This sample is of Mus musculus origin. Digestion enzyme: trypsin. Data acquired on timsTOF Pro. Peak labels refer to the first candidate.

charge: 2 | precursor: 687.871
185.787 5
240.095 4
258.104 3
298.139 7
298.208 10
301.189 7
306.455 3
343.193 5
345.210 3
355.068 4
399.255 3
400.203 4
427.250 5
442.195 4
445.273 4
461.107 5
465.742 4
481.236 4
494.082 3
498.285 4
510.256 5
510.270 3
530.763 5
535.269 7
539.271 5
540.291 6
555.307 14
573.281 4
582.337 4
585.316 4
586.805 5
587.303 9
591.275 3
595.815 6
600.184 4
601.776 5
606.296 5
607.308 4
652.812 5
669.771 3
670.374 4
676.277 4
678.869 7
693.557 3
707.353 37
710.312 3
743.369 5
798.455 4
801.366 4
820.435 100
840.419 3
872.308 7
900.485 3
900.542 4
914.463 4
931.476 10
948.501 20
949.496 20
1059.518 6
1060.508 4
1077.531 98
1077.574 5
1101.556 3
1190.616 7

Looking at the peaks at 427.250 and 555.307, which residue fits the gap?
The observed gap, 128.057, agrees with the residue mass of glutamine (Q), 128.059.

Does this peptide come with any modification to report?
No, there is none to report.

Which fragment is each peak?
240.095: int EQ-18, 258.104: int EQ, 298.208: b3, 301.189: y3-18, 343.193: int QLT, 399.255: a4, 427.250: b4, 465.742: y9-18^2, 530.763: y10-17^2, 535.269: y5, 539.271: y10^2, 555.307: b5, 586.805: y11-18^2, 587.303: y11-17^2, 595.815: y11^2, 606.296: y6, 678.869: prec-18^2, 707.353: y7, 820.435: y8, 931.476: y9-17, 948.501: y9, 949.496: y9 isotope, 1059.518: y10-18, 1060.508: y10-17, 1077.531: y10, 1190.616: y11

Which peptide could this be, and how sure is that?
{"ALLEQLTASEATK": 0.99}

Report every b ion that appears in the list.
b3, b4 and b5.